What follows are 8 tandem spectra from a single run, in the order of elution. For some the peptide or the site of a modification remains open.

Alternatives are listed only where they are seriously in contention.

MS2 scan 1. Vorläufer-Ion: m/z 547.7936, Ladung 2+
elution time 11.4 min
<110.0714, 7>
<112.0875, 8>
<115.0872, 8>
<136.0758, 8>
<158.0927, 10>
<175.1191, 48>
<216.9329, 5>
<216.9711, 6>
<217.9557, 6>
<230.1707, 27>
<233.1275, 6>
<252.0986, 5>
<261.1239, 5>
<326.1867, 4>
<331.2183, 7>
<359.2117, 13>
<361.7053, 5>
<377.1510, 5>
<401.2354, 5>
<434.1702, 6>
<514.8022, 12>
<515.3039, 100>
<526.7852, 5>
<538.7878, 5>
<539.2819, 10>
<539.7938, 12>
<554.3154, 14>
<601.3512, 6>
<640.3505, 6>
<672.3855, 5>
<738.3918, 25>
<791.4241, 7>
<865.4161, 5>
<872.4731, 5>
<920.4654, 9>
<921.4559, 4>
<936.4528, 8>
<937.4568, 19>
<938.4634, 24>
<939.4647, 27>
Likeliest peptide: none found

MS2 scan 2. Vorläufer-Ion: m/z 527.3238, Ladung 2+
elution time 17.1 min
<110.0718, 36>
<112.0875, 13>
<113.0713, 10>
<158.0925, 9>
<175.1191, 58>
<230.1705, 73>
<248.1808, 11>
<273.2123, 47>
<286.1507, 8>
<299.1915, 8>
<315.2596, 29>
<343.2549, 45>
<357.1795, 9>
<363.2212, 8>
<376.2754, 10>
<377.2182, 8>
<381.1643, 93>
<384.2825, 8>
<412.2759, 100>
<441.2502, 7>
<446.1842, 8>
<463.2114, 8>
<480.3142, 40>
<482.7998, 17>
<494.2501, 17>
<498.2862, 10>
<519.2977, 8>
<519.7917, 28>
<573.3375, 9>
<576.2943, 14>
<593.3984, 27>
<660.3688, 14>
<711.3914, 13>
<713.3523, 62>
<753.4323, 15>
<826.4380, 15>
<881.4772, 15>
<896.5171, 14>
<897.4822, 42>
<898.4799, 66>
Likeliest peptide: [+229.1629]-LHIQGTR - outside chance, 30%
Marked peaks: {"230.1705": "whole tag", "175.1191": "y1", "343.2549": "b1", "480.3142": "b2", "110.0718": "immonium H", "315.2596": "a1", "593.3984": "b3", "112.0875": "immonium R-NH3", "711.3914": "y6", "158.0925": "y1-NH3"}

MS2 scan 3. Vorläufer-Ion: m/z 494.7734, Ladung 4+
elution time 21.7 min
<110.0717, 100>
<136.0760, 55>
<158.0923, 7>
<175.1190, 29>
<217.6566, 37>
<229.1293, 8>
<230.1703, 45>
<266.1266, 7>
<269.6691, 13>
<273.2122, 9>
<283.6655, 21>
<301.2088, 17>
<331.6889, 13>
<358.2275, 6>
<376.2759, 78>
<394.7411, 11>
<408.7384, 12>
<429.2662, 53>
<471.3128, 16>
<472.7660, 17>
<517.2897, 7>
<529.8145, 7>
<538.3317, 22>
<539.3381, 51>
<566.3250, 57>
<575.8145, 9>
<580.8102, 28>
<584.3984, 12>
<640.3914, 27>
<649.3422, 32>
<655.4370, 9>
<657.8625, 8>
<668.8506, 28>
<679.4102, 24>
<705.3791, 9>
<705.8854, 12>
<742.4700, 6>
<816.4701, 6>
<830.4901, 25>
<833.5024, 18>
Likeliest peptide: no reliable match

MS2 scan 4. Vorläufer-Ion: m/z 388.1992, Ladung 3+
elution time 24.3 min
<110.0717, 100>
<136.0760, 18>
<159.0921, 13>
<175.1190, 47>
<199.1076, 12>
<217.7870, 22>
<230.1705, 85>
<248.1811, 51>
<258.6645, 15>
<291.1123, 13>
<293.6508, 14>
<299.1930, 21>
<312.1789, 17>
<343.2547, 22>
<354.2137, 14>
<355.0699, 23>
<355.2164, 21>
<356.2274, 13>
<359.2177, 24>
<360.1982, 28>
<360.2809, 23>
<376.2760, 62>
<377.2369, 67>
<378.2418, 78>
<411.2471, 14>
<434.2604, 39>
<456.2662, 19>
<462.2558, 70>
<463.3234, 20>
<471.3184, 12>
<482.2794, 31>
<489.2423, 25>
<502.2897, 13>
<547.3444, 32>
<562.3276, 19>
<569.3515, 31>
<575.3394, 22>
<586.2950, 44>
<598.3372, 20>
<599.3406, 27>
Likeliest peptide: no reliable match

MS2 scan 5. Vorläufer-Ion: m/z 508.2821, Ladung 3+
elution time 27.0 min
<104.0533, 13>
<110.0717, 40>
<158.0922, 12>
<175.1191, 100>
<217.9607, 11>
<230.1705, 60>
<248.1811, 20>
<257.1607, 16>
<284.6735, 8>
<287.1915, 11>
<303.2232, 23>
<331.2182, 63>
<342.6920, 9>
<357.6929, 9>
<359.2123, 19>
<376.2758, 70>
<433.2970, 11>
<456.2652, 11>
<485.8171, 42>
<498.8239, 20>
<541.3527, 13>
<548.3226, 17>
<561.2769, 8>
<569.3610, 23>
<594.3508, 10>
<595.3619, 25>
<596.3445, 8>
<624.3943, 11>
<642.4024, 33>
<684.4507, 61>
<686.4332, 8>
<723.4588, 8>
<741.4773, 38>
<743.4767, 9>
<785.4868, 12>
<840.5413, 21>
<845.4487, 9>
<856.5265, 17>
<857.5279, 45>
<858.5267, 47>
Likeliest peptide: [+229.1629]-SGLGTAEMNGK[+229.1629] - outside chance, 35%; or [+229.1629]-EK[+229.1629]C[+57.0215]GEERR as its M+1 isotope - outside chance, 10%
Marked peaks, assuming the first: {"376.2758": "y1", "230.1705": "whole tag", "104.0533": "immonium M", "433.2970": "y2", "845.4487": "b7"}

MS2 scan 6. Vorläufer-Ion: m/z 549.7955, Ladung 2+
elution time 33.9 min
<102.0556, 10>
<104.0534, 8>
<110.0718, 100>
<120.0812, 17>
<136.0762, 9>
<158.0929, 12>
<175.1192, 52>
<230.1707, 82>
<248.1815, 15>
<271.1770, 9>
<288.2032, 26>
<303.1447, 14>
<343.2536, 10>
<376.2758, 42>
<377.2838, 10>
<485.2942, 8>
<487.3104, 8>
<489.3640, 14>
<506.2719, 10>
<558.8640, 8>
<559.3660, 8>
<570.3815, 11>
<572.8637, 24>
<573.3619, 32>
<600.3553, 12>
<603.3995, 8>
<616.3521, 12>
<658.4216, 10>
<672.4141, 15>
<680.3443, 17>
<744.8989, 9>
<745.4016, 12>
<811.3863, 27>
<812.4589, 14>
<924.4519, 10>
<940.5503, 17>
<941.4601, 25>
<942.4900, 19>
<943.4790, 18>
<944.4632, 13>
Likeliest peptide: [+229.1629]-FSESMLR - favoured, 75%
Marked peaks: {"230.1707": "whole tag", "175.1192": "y1", "811.3863": "b5", "288.2032": "y2", "680.3443": "b4", "120.0812": "immonium F", "158.0929": "y1-NH3", "102.0556": "immonium E", "506.2719": "y4", "271.1770": "y2-NH3", "104.0534": "immonium M"}

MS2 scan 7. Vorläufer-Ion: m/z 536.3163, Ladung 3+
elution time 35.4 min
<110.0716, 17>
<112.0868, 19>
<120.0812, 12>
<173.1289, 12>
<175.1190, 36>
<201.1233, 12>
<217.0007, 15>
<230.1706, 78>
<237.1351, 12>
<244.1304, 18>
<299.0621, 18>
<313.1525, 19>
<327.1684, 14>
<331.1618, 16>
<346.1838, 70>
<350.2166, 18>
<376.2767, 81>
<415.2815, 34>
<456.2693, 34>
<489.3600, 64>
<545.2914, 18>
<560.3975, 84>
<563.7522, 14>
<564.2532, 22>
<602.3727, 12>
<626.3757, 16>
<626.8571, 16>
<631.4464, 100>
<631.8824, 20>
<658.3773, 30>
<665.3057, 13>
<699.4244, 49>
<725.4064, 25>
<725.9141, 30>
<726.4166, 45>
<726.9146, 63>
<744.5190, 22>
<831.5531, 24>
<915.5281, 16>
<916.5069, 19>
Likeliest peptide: unassigned

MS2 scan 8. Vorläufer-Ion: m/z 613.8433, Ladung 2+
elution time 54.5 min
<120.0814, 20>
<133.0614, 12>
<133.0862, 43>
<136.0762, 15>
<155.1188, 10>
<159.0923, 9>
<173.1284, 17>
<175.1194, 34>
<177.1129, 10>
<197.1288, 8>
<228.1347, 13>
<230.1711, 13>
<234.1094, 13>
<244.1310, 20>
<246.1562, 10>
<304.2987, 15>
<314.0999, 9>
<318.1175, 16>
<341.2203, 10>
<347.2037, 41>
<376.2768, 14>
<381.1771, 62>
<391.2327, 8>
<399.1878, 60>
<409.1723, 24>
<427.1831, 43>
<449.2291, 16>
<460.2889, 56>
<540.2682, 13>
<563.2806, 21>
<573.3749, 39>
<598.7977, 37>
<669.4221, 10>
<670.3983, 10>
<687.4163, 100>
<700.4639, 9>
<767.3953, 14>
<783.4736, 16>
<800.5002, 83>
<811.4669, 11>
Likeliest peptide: no peptide assigned

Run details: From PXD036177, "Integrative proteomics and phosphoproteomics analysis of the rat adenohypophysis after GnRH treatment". Species of origin: Rattus norvegicus. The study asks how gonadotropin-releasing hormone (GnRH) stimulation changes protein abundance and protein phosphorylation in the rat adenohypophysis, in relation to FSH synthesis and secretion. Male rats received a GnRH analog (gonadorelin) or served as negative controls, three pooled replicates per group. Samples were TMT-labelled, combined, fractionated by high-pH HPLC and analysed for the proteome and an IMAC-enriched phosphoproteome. The sample: material: adenohypophysis; multiplexed conditions: negative control and GnRH (gonadorelin) treated. Cleaved with trypsin. The instrument was Q Exactive HF, and the fragmentation method was HCD.